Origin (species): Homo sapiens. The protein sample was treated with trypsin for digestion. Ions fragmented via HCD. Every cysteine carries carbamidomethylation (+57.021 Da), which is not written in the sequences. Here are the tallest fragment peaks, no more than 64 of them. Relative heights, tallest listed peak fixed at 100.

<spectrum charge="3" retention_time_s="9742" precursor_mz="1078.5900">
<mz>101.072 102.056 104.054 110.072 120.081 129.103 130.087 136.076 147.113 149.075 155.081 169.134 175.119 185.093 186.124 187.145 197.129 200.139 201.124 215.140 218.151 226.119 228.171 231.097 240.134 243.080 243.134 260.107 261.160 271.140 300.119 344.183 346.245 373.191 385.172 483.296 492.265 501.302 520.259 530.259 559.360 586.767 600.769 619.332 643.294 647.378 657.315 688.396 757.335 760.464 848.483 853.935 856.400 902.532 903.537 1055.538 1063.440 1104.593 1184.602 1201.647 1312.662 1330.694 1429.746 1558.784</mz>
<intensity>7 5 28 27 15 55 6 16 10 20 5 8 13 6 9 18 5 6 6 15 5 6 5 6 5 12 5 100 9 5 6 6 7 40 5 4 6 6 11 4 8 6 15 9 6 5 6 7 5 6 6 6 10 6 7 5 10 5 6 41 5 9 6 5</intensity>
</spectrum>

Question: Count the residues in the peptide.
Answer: Number of residues: 29.

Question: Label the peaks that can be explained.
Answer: 101.072 (Imm-Q); 102.056 (Imm-E); 104.054 (Imm-M); 120.081 (Imm-F); 129.103 (y1-H2O); 130.087 (y1-NH3); 147.113 (y1); 185.093 (internal PS); 186.124 (internal GK); 187.145 (internal TL-CO); 197.129 (internal TL-H2O); 200.139 (y2-H2O); 201.124 (y2-NH3); 215.140 (internal TL); 218.151 (y2); 228.171 (internal VK); 243.080 (b2-NH3); 243.134 (internal LE); 260.107 (b2); 261.160 (internal IF); 300.119 (internal PSD); 344.183 (internal TLE); 346.245 (y3); 373.191 (b3); 492.265 (a4); 520.259 (b4); 559.360 (y5); 619.332 (b5); 643.294 (internal PSDTIE); 688.396 (y6); 902.532 (y8); 903.537 (y8 M+1); 1104.593 (y10); 1184.602 (y11-NH3); 1201.647 (y11); 1312.662 (y12-H2O); 1330.694 (y12); 1429.746 (y13); 1558.784 (y14)

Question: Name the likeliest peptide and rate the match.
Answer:
* MQIFVKTLTGKTITLEVEPSDTIENVKAK, 0.90

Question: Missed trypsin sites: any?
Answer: Cleavage did not occur after K6, K11 and K27; the total is 3.

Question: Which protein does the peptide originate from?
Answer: Ubiquitin-ribosomal protein eL40 fusion protein (UBA52, P62987), residues 1 to 29 (not unique: other genes encoding it, 3).